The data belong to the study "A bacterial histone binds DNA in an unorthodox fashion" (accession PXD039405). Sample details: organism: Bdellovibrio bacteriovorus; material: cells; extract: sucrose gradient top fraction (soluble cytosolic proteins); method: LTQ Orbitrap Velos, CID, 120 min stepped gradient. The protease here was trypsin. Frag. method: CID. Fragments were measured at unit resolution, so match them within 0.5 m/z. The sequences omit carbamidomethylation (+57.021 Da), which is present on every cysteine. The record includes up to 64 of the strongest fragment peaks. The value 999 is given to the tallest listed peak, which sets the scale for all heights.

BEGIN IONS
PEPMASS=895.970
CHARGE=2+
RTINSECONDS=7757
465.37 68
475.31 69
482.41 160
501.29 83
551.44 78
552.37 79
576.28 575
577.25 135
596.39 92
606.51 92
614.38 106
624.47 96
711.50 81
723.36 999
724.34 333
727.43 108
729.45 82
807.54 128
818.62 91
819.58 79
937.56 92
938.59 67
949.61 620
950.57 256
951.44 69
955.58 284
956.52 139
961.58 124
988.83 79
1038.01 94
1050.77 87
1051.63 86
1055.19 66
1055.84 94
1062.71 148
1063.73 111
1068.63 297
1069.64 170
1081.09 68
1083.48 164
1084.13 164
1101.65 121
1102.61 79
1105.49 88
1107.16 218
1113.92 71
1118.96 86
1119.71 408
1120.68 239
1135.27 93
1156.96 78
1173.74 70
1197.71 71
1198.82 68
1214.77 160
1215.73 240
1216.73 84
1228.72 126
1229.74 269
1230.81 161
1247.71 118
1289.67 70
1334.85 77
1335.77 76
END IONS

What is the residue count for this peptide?
Length: 16 residues.

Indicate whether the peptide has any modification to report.
No, there is none to report.

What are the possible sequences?
LDIDSQGLLLFTQDGR, 99%

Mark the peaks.
y4 (475.31), y10-H2O 2+ (551.44), y5 (576.28), y5 isotope (577.25), y11 2+ (624.47), y6 (723.36), y6 isotope (724.34), b7 (729.45), b9-H2O (937.56), y8 (949.61), y8 isotope (950.57), b9 (955.58), b9 isotope (956.52), y9 (1062.71), y9 isotope (1063.73), b10 (1068.63), b10 isotope (1069.64), y10-H2O (1101.65), y10 (1119.71), y10 isotope (1120.68), b11-H2O (1197.71), b11 (1215.73), b11 isotope (1216.73), y11-H2O (1229.74), y11-H2O isotope (1230.81), y11 (1247.71), y12 (1334.85), y12 isotope (1335.77)

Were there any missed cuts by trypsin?
No, none.

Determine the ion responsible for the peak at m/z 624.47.
Ion: y11 2+. m/z: 624.47. Corresponds to the last 11 residues (QGLLLFTQDGR), charge 2+.

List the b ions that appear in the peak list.
b7, b9, b10 and b11.

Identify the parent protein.
Pseudouridylate synthase (B9G79_09250, A0A1Z3N8H0, Bdellovibrio bacteriovorus), residues 120 to 135; it is shared, with other genes numbering 3.